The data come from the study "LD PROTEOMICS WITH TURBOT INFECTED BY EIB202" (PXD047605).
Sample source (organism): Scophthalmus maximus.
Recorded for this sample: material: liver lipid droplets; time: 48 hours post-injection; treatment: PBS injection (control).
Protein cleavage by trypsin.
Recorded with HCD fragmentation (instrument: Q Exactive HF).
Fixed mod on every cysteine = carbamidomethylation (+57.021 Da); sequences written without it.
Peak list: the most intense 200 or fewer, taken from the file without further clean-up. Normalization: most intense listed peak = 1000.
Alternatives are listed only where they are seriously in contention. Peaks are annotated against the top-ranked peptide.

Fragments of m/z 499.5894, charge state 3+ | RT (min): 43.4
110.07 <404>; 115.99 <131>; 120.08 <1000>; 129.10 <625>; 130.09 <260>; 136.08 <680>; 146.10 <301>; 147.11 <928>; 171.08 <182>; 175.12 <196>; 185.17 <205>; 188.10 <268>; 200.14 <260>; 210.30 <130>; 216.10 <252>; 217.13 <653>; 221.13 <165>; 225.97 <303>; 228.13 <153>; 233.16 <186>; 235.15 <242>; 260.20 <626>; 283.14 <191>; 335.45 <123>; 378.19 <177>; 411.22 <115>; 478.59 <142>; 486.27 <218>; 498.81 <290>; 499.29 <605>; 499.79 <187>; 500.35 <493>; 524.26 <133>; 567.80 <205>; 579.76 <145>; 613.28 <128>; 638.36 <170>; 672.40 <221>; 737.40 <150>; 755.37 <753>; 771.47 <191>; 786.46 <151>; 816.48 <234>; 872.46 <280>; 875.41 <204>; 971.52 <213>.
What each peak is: 147.11: y_1, 260.20: y_2, 872.46: y_7, 971.52: y_8, 486.27: y_8²⁺, 567.80: y_9²⁺, 216.10: b_2, 129.10: y_1-H2O, 130.09: y_1-NH3, 188.10: a_2, 110.07: H immonium, 120.08: F immonium, 136.08: Y immonium
First choice: NTFYVFNHVDIK [confident, 99%]
Explained intensity: 43% | Cleavages seen: 6 of 11 | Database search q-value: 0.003 | Neutral mass: 1495.746 Da | Stretches of unproven order: N1-T2, F6-D10